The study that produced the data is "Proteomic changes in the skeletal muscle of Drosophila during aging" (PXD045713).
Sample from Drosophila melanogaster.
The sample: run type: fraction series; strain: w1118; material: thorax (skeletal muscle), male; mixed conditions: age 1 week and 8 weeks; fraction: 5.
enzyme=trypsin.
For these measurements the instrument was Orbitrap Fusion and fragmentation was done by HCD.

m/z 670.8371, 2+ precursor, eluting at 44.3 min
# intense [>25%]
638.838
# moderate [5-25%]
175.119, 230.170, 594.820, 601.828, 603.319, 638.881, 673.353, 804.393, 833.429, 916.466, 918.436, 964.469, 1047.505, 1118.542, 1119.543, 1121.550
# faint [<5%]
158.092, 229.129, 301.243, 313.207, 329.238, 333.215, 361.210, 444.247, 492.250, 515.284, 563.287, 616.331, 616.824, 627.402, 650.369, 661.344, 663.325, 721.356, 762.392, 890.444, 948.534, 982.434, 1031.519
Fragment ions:
175.119  y1 +R
661.344  y6
762.392  y7 +T
833.429  y8 +A
964.469  y9 +M
982.434  b7
158.092  y1-NH3
229.129  y2-NH3
444.247  b2-CH4SO
515.284  b3-CH4SO
616.331  b4-CH4SO
673.353  b5-CH4SO
804.393  b6-CH4SO
918.436  b7-CH4SO
1031.519  b8-CH4SO
638.838  p-CH4SO²⁺
230.170  intact tag
Shortlist:
  (tmt)-M(ox)MATGMNIAR [40%]
  (tmt)-MM(ox)ATGMNIAR [30%]
  (tmt)-MMATGM(ox)NIAR [15%]
These differ only in where the modification sits.
Organism: Drosophila melanogaster